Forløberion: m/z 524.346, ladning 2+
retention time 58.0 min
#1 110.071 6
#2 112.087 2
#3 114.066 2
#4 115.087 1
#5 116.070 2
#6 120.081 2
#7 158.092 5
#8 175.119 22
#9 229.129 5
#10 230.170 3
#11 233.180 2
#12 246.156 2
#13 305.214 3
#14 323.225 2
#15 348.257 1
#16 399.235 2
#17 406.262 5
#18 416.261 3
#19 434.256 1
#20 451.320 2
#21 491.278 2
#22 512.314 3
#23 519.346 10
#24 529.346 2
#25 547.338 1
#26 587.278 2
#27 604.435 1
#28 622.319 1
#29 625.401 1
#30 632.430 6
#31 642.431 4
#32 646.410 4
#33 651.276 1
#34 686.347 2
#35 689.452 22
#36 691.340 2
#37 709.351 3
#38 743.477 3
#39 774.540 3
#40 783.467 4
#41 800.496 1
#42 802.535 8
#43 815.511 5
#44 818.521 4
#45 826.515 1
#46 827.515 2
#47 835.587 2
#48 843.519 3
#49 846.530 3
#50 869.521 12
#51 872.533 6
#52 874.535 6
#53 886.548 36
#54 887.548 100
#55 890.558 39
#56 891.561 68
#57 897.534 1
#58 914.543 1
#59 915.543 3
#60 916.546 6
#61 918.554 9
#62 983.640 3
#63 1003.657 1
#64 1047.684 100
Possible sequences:
- (tmtpro)-TLIGLAR: 0.80
- (tmtpro)-TILGIAR: 0.10
- (tmtpro)-TILGLAR: 0.10
Measured neutral mass: 1046.677 Da
Annotated peaks under the best match:
175.119	y1
246.156	y2
416.261	y4
529.346	y5
642.431	y6
406.262	b1
519.346	b2
632.430	b3
689.452	b4
802.535	b5
158.092	y1-NH3
229.129	y2-NH3
399.235	y4-NH3
512.314	y5-NH3
625.401	y6-NH3
604.435	a3
774.540	a5
1047.684	parent
112.087	imm(R-NH3)
305.214	cleaved tag

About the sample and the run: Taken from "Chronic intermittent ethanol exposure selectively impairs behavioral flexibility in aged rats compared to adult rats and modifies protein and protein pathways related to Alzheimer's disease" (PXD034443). Source organism: Rattus norvegicus. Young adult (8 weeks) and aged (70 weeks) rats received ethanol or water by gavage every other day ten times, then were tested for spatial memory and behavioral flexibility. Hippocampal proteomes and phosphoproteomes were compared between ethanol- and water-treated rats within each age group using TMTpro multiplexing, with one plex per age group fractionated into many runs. The sample: material: hippocampus; time: aged (70 weeks old at start); tmt mix: ethanol gavage and water gavage rats; fraction: 16. The digestion used trypsin. The instrument in this experiment was Q Exactive HF.